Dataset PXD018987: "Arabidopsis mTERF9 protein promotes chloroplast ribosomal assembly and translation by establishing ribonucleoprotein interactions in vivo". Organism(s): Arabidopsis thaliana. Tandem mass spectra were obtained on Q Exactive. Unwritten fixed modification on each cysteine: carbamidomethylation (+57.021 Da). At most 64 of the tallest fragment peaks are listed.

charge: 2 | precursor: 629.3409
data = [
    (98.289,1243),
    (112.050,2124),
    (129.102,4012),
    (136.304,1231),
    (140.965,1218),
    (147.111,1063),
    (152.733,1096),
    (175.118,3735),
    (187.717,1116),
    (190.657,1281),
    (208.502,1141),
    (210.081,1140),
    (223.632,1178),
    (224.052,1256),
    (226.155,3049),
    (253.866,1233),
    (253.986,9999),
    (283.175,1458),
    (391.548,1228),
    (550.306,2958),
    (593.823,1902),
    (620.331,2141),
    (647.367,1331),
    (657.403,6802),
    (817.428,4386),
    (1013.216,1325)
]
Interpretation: unknown
Precursor neutral mass: 1256.667 Da